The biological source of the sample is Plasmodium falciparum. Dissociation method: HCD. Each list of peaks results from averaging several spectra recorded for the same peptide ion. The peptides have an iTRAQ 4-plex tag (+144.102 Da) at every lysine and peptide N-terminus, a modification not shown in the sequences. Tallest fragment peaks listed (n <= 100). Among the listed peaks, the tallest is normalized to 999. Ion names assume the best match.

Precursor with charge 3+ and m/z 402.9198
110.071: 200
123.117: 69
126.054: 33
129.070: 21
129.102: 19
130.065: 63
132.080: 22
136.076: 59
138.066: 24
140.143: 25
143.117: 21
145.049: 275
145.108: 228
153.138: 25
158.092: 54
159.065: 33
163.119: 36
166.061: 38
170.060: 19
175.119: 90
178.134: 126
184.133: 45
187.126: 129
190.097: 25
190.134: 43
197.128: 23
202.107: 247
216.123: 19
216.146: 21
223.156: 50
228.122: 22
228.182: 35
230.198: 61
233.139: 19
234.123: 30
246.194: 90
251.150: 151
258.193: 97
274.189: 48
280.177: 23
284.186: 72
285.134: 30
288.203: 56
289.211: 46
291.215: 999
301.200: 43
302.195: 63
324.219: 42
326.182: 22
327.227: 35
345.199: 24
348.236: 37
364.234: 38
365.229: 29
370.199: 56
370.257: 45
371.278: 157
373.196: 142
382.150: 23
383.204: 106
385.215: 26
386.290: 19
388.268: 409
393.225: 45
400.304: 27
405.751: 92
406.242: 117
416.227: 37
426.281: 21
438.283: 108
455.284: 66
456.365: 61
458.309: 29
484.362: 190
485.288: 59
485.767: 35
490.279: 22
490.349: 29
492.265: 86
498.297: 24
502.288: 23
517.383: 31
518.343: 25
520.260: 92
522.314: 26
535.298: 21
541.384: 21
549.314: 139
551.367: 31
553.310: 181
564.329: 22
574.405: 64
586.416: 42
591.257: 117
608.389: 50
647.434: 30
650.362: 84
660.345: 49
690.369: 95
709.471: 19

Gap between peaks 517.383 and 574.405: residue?
It works out to 57.022, which fits glycine (G) (residue mass 57.021).

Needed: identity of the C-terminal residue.
Lysine [K].

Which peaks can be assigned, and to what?
145.108 (tag ion), 274.189 (y1-NH3), 291.215 (y1), 345.199 (a3), 373.196 (b3), 386.290 (y2-H2O), 492.265 (a4), 517.383 (y3), 520.260 (b4), 574.405 (y4), 690.369 (b6)

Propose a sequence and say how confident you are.
GGNFIGLLK (confident, 99%)

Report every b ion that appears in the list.
b3, b4 and b6.

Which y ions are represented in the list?
y1, y3 and y4.